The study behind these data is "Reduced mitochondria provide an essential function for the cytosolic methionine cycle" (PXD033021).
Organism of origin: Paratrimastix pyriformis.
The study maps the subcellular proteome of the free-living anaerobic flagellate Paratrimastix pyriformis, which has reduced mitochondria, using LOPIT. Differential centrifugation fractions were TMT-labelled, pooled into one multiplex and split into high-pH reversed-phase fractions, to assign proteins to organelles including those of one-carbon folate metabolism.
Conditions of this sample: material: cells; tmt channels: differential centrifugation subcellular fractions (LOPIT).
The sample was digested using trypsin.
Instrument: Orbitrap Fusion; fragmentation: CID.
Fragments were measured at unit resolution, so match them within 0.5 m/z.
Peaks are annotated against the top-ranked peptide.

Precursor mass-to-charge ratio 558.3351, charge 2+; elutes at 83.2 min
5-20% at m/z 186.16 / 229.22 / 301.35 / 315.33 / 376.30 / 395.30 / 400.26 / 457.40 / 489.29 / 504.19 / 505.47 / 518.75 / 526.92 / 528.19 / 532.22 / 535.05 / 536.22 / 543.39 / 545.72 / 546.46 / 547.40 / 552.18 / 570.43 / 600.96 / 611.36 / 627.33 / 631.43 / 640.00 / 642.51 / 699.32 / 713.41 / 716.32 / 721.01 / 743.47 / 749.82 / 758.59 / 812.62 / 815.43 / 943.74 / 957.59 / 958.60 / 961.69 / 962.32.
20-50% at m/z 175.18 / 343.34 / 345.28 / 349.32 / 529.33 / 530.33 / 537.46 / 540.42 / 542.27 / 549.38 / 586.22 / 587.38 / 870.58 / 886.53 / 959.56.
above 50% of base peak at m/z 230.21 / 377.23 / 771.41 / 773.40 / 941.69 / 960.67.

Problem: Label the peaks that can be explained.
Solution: 175.18 = y1, 229.22 = y2-NH3, 315.33 = a1, 343.34 = b1, 345.28 = y3, 400.26 = b2, 457.40 = y4-NH3, 529.33 = b3, 549.38 = precursor-H2O++, 587.38 = y5, 642.51 = b4, 716.32 = y6, 743.47 = a5, 771.41 = b5, 773.40 = y7, 870.58 = b6, 941.69 = b7

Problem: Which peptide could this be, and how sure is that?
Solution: [+229.1629]-IGELEVAR
Reliability: 0.99

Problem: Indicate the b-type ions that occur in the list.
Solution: b1, b2, b3, b4, b5, b6 and b7.

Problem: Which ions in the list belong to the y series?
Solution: y1, y3, y5, y6 and y7.

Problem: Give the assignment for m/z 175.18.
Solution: m/z 175.18 is assigned as y1, that is, the last residue (R), charge 1+.